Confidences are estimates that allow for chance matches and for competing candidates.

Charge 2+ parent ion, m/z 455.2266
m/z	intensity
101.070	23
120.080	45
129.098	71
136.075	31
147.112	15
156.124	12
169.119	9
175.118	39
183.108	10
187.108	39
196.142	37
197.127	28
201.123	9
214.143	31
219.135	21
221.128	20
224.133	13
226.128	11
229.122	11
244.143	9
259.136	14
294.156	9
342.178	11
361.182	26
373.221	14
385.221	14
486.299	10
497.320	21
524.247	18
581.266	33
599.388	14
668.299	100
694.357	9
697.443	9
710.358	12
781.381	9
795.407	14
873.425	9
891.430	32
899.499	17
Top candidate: QLSGYADR
Estimated confidence: confident, 99%
Theoretical neutral mass: 908.4352 Da
Mass error: +3.8 ppm
Share of listed intensity explained: 32%
Backbone bonds with an ion: 6 of 7
Precursor neutral mass: 908.439 Da
Peptide ends: one end was not made by the enzyme
Residues the ladder does not order: A6-D7
Peak labels: {"y1 +R": 175.118, "y3 +AD": 361.182, "y4 +Y": 524.247, "y5 +G": 581.266, "y6 +S": 668.299, "y7 +L": 781.381, "a1": 101.070, "Imm-Y": 136.075}

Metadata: The digesting enzyme was trypsin.